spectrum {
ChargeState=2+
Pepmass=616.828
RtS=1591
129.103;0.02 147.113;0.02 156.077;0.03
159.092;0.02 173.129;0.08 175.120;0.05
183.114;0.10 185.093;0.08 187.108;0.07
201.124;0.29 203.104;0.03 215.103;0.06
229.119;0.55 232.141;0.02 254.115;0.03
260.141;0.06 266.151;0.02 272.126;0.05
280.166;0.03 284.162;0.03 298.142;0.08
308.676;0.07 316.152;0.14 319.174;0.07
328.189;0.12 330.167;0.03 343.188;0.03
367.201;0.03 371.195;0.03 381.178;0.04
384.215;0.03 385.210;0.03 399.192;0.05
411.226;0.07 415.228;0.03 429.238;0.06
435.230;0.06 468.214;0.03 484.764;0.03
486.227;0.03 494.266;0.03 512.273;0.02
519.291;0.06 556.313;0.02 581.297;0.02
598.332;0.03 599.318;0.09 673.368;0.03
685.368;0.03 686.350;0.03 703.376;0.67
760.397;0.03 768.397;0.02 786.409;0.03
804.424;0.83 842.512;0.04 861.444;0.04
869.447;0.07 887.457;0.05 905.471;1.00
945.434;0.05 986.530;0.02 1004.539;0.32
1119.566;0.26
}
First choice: IDVTTSPSLSGR (0.99)
Formula: C51H89N15O20 | Explained intensity: 83% | Protein's organism: Drosophila melanogaster | Precursor neutral mass: 1231.641 Da | Residues whose order the peaks leave open: S8-L9
Ions assigned: y1 at 175.120, int SP at 185.093, int DV-28 at 187.108, a2 at 201.124, int TT at 203.104, int DV at 215.103, b2 at 229.119, y2 at 232.141, int SPS-18 at 254.115, int SPS at 272.126, int DVT-18 at 298.142, y6^2+ at 308.676, int DVT at 316.152, y3 at 319.174, b3 at 328.189, y7-18^2+ at 343.188, int SPSL at 385.210, b4-18 at 411.226, y4-17 at 415.228, b4 at 429.238, y10-17^2+ at 494.266, b5-18 at 512.273, y5 at 519.291, y6-18 at 598.332, y6-17 at 599.318, y7-18 at 685.368, y7-17 at 686.350, y7 at 703.376, y8-18 at 786.409, y8 at 804.424, y9-18 at 887.457, y9 at 905.471, y10-18 at 986.530, y10 at 1004.539, y11 at 1119.566

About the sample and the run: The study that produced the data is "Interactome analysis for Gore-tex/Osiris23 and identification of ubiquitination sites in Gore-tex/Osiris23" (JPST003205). In terms of species, the sample is from Drosophila melanogaster. S2 cells transfected with HA- or Flag-tagged Gox; RIPA lysis; immunoprecipitation with antibody magnetic beads; digestion; nanoLC C18 with LTQ-Orbitrap Velos Pro (CID, experiment 1) or Orbitrap Eclipse with Aurora column (HCD, experiments 2-3), data-dependent. Experimental condition: strain: Schneider 2 (S2) cells; material: cultured cells; medium: Sf-900II serum-free medium. Digestion of the proteins employed trypsin.